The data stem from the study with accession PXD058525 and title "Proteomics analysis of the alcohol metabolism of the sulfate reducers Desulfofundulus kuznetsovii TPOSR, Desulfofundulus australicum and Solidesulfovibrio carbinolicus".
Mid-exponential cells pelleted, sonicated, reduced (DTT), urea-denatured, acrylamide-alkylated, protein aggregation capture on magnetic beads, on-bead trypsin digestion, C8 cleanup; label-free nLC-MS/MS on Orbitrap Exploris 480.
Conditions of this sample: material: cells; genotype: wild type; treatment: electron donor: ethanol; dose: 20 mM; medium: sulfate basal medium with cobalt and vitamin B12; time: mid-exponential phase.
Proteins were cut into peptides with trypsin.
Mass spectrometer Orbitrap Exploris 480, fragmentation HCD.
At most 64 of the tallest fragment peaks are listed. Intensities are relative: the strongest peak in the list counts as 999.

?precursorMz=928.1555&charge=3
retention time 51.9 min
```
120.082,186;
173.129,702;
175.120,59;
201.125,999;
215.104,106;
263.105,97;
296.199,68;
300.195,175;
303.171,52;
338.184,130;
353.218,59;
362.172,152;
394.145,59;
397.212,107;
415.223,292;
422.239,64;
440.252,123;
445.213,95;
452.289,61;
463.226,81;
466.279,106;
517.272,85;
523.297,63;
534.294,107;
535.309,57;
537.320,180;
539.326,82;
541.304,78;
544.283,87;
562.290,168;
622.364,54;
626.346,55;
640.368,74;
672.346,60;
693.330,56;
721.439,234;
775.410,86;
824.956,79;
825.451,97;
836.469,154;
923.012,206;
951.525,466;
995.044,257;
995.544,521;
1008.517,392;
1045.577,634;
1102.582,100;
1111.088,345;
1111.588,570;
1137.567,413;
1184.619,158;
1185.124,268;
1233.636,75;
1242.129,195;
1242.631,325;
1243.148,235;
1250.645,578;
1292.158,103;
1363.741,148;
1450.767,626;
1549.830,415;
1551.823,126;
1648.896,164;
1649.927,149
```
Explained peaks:
175.12  y1+
338.18  y2+
466.28  y3+
537.32  y4+
721.44  y6+
836.47  y7+
1008.52  y9+
1137.57  y10+
1250.65  y11+
1363.74  y12+
1450.77  y13+
1549.83  y14+
775.41  y14++
1648.90  y15+
824.96  y15++
923.01  y17++
951.53  y18++
995.04  y19++
1045.58  y20++
1111.09  y21++
1184.62  y22++
1242.13  y23++
201.13  b2+
300.20  b3+
415.22  b4+
562.29  b5+
693.33  b6+
1233.64  b12+
1102.58  y21-NH3++
397.21  b4-H2O+
544.28  b5-H2O+
173.13  a2+
534.29  a5+
215.10  internal VD
263.11  internal DF
296.20  internal PVV
353.22  internal GPVV
362.17  internal VDF
394.15  internal DFM
120.08  F immonium
825.45  y15++ 13C
995.54  y19++ 13C
1111.59  y21++ 13C
1185.12  y22++ 13C
1242.63  y23++ 13C
Suggested sequence: SLVDFMTSGPVVVSILEGDDAIAKYR, 99%
Formula: C124H200N30O40S
Matched intensity: 87%
Bond coverage: 21 of 25
Observed mass: 2781.445 Da
Residues the ladder does not order: S1-L2, P10-V11, G18-D19, A21-I22